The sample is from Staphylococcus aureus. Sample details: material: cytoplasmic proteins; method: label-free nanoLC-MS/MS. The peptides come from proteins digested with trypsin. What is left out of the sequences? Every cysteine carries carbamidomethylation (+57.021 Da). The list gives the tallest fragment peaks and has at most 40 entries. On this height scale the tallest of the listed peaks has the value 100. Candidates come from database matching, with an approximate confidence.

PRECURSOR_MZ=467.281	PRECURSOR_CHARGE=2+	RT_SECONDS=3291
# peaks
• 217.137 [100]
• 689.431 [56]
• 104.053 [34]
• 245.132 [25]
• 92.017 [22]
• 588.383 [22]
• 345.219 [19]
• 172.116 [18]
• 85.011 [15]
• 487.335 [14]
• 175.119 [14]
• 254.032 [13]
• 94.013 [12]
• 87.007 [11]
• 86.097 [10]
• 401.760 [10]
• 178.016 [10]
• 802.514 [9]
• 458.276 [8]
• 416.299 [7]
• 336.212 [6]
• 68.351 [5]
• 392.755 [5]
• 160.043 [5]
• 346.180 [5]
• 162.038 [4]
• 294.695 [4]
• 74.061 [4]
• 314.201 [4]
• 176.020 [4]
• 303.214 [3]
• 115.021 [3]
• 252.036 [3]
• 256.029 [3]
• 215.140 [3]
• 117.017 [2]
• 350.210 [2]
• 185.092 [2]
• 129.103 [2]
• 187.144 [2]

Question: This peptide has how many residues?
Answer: Peptide length = 8 residues.

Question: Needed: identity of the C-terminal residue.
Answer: The residue is arginine (R).

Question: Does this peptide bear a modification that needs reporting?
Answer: Negative.

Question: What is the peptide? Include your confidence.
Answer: MLTTAIKR, probability 99%

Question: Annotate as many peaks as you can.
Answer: 175.119 y1; 303.214 y2; 416.299 y3; 487.335 y4; 588.383 y5; 294.695 y5(2+); 689.431 y6; 345.219 y6(2+); 802.514 y7; 401.760 y7(2+); 245.132 b2; 346.180 b3; 336.212 y6-H2O(2+); 392.755 y7-H2O(2+); 217.137 a2; 458.276 prec-H2O(2+); 187.144 internal-LT-CO; 215.140 internal-LT; 74.061 immonium T; 86.097 immonium L/I; 104.053 immonium M

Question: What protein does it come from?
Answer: Small ribosomal subunit protein bS18 (rpsR, P66467), residues 59 to 66.